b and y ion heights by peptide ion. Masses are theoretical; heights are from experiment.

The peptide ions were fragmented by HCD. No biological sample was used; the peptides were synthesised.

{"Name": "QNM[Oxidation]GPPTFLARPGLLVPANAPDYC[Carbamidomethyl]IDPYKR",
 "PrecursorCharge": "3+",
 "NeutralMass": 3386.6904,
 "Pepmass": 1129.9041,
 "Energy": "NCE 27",
 "msms": [[175.119,21,"y(1)"],[243.109,22,"b(2)"],[390.144,15,"b(3)"],[447.166,15,"b(4)"],[563.330,100,"y(4)"],[663.811,16,"y(10)++"],[678.357,4,"y(5)"],[791.441,7,"y(6)"],[805.430,9,"b(15)++"],[840.396,57,"y(14)++"],[854.964,16,"b(16)++"],[1031.549,9,"b(20)++"],[1114.535,21,"y(8)"],[1158.102,6,"y(20)++"],[1229.609,5,"b(11)"],[1250.162,4,"y(22)++"],[1323.697,4,"y(23)++"],[1326.615,41,"y(10)"],[1397.652,8,"y(11)"],[1422.747,4,"y(25)++"],[1471.273,5,"y(26)++"],[1511.695,8,"y(12)"],[1679.785,38,"y(14)"],[1708.920,8,"b(16)"]]}

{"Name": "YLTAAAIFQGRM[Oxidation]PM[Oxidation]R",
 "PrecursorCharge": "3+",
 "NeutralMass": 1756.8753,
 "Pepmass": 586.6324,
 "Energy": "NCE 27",
 "msms": [[175.119,2,"y(1)"],[277.155,21,"b(2)"],[322.154,1,"y(2)"],[378.202,5,"b(3)"],[390.186,1,"y(6)++"],[449.239,1,"b(4)"],[520.277,1,"b(5)"],[527.750,3,"y(8)++"],[566.242,1,"y(4)"],[584.292,7,"y(9)++"],[619.810,14,"y(10)++"],[655.329,26,"y(11)++"],[690.847,23,"y(12)++"],[741.371,100,"y(13)++"],[797.913,8,"y(14)++"]]}

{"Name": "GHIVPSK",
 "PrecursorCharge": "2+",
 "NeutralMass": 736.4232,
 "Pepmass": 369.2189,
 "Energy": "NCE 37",
 "msms": [[147.113,18,"y(1)"],[195.088,100,"b(2)"],[234.145,27,"y(2)"],[252.650,1,"b(5)++"],[308.172,55,"b(3)"],[331.198,47,"y(3)"],[340.708,1,"y(6)++"],[407.240,10,"b(4)"],[430.266,5,"y(4)"],[504.293,1,"b(5)"],[543.350,1,"y(5)"]]}

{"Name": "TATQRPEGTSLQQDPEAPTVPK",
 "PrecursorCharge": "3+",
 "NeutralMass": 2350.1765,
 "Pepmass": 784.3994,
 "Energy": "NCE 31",
 "msms": [[147.113,9,"y(1)"],[173.092,19,"b(2)"],[244.166,92,"y(2)"],[274.140,4,"b(3)"],[343.234,7,"y(3)"],[402.198,2,"b(4)"],[419.737,36,"y(8)++"],[444.282,2,"y(4)"],[471.736,3,"b(9)++"],[477.251,3,"y(9)++"],[515.252,6,"b(10)++"],[541.334,49,"y(5)"],[558.299,31,"b(5)"],[571.794,5,"b(11)++"],[605.309,2,"y(11)++"],[612.372,25,"y(6)"],[635.823,7,"b(12)++"],[655.352,1,"b(6)"],[699.852,4,"b(13)++"],[741.414,10,"y(7)"],[757.366,6,"b(14)++"],[784.395,28,"b(7)"],[784.402,28,"y(15)++"],[838.467,100,"y(8)"],[841.416,10,"b(8)"],[897.449,3,"y(17)++"],[905.932,2,"b(17)++"],[942.464,17,"b(9)"],[953.494,31,"y(9)"],[1029.496,42,"b(10)"],[1081.552,20,"y(10)"],[1090.053,2,"y(20)++"],[1125.572,3,"y(21)++"],[1142.580,42,"b(11)"],[1209.611,7,"y(11)"],[1270.639,25,"b(12)"],[1398.697,4,"b(13)"],[1513.724,23,"b(14)"],[1739.819,1,"b(16)"],[1810.857,1,"b(17)"]]}

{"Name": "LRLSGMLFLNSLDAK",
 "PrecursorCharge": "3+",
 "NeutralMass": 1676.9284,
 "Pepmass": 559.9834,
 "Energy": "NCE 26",
 "msms": [[147.113,6,"y(1)"],[218.150,13,"y(2)"],[329.689,7,"b(6)++"],[333.177,9,"y(3)"],[380.714,13,"y(7)++"],[386.231,10,"b(7)++"],[446.261,13,"y(4)"],[454.248,15,"y(8)++"],[459.765,12,"b(8)++"],[510.790,2,"y(9)++"],[516.307,3,"b(9)++"],[527.330,5,"b(5)"],[533.293,20,"y(5)"],[647.336,100,"y(6)"],[648.337,29,"y(12)++"],[658.370,71,"b(6)"],[760.420,69,"y(7)"],[771.455,91,"b(7)"],[907.488,44,"y(8)"],[918.523,67,"b(8)"],[1020.572,3,"y(9)"],[1031.607,5,"b(9)"]]}

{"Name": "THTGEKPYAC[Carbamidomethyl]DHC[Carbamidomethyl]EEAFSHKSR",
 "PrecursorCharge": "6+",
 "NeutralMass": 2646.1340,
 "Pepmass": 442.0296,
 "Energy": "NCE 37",
 "msms": [[175.119,31,"y(1)"],[239.114,100,"b(2)"],[262.151,39,"y(2)"],[264.156,64,"y(4)++"],[307.672,48,"y(5)++"],[340.162,14,"b(3)"],[376.190,9,"b(7)++"],[381.206,39,"y(6)++"],[390.246,90,"y(3)"],[397.183,8,"b(4)"],[416.725,22,"y(7)++"],[457.722,11,"b(8)++"],[466.535,5,"b(12)+++"],[526.226,11,"b(5)"],[527.305,39,"y(4)"],[614.337,53,"y(5)"],[625.783,3,"y(10)++"],[654.321,8,"b(6)"],[699.299,6,"b(12)++"],[761.405,11,"y(6)"]]}